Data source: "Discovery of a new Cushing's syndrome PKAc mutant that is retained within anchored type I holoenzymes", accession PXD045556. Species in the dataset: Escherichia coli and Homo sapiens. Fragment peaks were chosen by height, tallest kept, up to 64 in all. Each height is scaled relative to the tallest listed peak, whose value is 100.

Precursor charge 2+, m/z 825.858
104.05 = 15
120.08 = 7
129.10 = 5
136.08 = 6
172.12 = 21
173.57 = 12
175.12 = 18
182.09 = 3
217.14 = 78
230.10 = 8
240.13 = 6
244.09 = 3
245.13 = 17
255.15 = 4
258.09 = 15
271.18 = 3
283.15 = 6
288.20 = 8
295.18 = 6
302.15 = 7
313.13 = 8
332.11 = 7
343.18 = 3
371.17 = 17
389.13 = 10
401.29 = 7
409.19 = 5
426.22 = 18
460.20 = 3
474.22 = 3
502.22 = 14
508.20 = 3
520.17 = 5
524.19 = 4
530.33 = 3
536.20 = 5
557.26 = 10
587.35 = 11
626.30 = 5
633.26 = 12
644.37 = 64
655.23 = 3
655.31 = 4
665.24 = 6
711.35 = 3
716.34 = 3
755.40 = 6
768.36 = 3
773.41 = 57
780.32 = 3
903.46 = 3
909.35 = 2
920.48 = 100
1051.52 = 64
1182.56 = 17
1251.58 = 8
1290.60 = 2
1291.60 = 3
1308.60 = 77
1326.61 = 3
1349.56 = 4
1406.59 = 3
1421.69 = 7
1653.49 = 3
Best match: MLGS[Phospho]MMFEGGEIIR (confident, 99%)
Modifications: phosphorylation on S4
Molecular formula: C67H112N17O23PS3
Calculated monoisotopic mass: 1649.7017 Da
Neutral mass: 1649.701 Da
Annotation:
104.05  M immonium
120.08  F immonium
175.12  y1
217.14  a2
244.09  int EGG
245.13  b2
271.18  y2-NH3
288.20  y2
302.15  b3
371.17  b4-H3PO4
401.29  y3
502.22  b5-H3PO4
530.33  y4
587.35  y5
626.30  y11-H3PO4++
633.26  b6-H3PO4
644.37  y6
711.35  y13-H3PO4++
755.40  y7-H2O
773.41  y7
780.32  b7-H3PO4
903.46  y8-NH3
920.48  y8
1051.52  y9
1182.56  y10
1251.58  y11-H3PO4
1308.60  y12-H3PO4
1349.56  y11
1406.59  y12
1421.69  y13-H3PO4